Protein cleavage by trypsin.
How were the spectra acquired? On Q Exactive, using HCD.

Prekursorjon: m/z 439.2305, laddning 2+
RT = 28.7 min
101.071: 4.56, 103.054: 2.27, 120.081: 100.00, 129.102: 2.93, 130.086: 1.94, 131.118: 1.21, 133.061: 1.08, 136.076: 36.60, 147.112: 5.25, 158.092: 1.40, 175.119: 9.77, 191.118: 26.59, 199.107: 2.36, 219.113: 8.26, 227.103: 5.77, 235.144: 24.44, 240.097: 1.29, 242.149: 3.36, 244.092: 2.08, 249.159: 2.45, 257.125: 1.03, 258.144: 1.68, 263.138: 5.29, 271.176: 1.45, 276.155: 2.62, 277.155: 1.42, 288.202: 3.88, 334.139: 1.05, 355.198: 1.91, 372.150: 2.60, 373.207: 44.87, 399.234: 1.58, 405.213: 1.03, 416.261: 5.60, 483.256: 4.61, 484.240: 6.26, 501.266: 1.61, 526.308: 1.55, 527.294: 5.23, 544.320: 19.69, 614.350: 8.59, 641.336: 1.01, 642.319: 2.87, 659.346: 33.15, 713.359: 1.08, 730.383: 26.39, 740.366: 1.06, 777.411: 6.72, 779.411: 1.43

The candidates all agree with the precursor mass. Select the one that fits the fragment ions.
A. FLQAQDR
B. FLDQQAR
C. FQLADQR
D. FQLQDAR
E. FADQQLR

FADQQLR, option E. Matches among the b and y ions: 2 for A, 2 for B, 2 for C, 2 for D and 8 for E.

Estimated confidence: confident
Fragment annotation:
* 101.07 = imm Q
* 120.08 = imm F
* 158.09 = y1-NH3+
* 175.12 = y1+
* 191.12 = a2+
* 219.11 = b2+
* 242.15 = internal QL
* 244.09 = internal DQ
* 257.13 = internal QQ
* 271.18 = y2-NH3+
* 288.20 = y2+
* 334.14 = b3+
* 372.15 = internal DQQ
* 399.23 = y3-NH3+
* 416.26 = y3+
* 526.31 = y4-H2O+
* 527.29 = y4-NH3+
* 544.32 = y4+
* 641.34 = y5-H2O+
* 642.32 = y5-NH3+
* 659.35 = y5+
* 713.36 = y6-NH3+
* 730.38 = y6+